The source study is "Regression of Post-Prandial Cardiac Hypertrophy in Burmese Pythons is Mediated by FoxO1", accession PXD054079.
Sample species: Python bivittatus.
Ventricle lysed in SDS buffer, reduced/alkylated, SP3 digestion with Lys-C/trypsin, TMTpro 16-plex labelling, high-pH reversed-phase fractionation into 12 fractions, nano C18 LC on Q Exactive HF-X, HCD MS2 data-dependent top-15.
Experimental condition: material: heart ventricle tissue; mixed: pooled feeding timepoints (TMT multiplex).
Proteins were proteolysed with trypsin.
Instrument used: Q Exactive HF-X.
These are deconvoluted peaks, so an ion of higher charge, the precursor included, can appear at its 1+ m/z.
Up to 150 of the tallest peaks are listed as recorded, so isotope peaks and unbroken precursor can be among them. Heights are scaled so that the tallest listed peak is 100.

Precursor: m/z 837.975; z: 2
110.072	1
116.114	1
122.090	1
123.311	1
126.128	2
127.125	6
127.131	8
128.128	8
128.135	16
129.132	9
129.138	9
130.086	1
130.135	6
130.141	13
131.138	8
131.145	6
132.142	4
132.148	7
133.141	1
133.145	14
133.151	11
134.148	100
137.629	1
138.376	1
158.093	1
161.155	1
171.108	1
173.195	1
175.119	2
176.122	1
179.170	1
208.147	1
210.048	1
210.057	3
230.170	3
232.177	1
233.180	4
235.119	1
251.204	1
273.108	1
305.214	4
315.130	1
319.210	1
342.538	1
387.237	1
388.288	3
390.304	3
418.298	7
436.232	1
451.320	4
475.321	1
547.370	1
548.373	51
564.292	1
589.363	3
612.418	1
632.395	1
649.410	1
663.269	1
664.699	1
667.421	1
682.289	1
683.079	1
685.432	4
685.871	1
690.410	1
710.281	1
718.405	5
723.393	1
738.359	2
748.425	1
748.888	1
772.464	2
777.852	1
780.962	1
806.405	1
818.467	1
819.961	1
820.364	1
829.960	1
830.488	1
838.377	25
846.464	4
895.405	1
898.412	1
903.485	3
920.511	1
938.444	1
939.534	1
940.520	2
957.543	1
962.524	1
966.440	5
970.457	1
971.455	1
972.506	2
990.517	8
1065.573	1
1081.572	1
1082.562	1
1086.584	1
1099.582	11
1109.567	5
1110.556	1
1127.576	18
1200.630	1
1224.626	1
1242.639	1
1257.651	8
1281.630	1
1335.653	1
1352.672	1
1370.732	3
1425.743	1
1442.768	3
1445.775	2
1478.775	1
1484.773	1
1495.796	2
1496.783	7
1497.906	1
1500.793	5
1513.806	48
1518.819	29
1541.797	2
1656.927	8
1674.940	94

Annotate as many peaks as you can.
134.148 -> tag reporter, 1674.940 -> precursor+, 548.373 -> y2+, 1127.576 -> b8+, 128.135 -> tag reporter, 133.145 -> tag reporter, 130.141 -> tag reporter, 133.151 -> tag reporter, 1099.582 -> a8+, 129.138 -> tag reporter, 129.132 -> tag reporter, 131.138 -> tag reporter, 990.517 -> b7+, 128.128 -> tag reporter, 127.131 -> tag reporter, 1257.651 -> y9+, 132.148 -> tag reporter, 418.298 -> b1+, 131.145 -> tag reporter, 130.135 -> tag reporter, 127.125 -> tag reporter, 718.405 -> b4+, 1109.567 -> b8-H2O+, 305.214 -> intact tag, 451.320 -> y1+, 846.464 -> b5+, 132.142 -> tag reporter, 685.432 -> y3+, 589.363 -> b3+, 903.485 -> b6+, 390.304 -> a1+, 972.506 -> b7-H2O+, 940.520 -> y6-NH3+, 126.128 -> tag reporter, 772.464 -> y4+, 475.321 -> b2+, 690.410 -> a4+, 962.524 -> a7+, 110.072 -> immonium H, 667.421 -> y3-H2O+, 1110.556 -> b8-NH3+, 1086.584 -> y7+, 957.543 -> y6+, 1200.630 -> y8+, 939.534 -> y6-H2O+, 133.141 -> tag reporter, 818.467 -> a5+, 564.292 -> b8++, 1224.626 -> b9+, 315.130 -> int. EQG

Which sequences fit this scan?
1) [TMTpro]-LGNEQGSHPK[TMTpro] 0.99

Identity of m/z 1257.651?
Identity of m/z 1257.651: y9+ - the last 9 residues (GNEQGSHPK), charge 1+.